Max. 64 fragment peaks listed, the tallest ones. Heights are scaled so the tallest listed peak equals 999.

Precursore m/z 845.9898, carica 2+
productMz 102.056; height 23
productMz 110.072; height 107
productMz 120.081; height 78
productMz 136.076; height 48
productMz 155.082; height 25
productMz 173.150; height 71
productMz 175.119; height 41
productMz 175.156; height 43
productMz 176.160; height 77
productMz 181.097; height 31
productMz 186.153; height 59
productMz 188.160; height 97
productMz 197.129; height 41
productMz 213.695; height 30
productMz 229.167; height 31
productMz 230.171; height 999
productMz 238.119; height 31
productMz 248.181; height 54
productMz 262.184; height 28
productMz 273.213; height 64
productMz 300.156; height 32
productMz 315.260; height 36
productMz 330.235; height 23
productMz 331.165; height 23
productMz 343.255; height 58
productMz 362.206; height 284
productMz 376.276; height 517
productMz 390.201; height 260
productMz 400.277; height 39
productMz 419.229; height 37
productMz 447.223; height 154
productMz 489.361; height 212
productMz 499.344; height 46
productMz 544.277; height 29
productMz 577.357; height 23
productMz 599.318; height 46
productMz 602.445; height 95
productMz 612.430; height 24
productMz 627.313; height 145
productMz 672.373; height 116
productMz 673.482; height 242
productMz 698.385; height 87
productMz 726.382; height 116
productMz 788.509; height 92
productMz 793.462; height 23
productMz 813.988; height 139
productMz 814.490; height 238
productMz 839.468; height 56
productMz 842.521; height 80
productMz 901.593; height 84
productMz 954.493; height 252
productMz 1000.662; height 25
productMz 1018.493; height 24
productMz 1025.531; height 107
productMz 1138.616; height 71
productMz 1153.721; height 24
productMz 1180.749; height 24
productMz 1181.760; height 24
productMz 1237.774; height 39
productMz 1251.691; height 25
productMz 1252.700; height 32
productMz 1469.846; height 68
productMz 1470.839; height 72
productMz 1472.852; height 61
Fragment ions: 376.276 is y1, 489.361 is y2, 602.445 is y3, 673.482 is y4, 788.509 is y5, 901.593 is y6, 1000.662 is y7, 390.201 is b1, 447.223 is b2, 544.277 is b3, 1018.493 is b7, 1180.749 is y9-CH4SO, 1237.774 is y10-CH4SO, 627.313 is b4-CH4SO, 726.382 is b5-CH4SO, 839.468 is b6-CH4SO, 954.493 is b7-CH4SO, 1025.531 is b8-CH4SO, 1138.616 is b9-CH4SO, 1251.691 is b10-CH4SO, 362.206 is a1, 419.229 is a2, 813.988 is parent-CH4SO++, 300.156 is internal LDA, 230.171 is whole tag, 814.490 is parent-CH4SO++ isotope, 1181.760 is y9-CH4SO isotope, 1252.700 is b10-CH4SO isotope
Call: (tmt)-C(cam)GPM(ox)VLDALIK(tmt)
Probability: 99%
Mods: a TMT 6/10/11-plex tag on the N-terminus, carbamidomethylation on C1, oxidation on M4 and a TMT 6/10/11-plex tag on K11 | Precursor error: +5.2 ppm | Explained intensity: 70% | Backbone bonds with an ion: 10 of 10 | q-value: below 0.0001 | Protein: Succinate dehydrogenase [ubiquinone] iron-sulfur subunit, mitochondrial (Sdhb, Q9CQA3) | Position in protein: 70-80

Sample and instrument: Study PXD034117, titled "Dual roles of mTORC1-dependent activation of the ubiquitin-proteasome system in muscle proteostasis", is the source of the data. The sample material stems from Mus musculus. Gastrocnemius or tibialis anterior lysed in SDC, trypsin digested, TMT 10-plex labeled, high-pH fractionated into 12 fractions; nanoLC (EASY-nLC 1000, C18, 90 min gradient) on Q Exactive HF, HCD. Experimental condition: material: skeletal muscle. Proteins were digested with trypsin. The spectra were recorded on Q Exactive HF.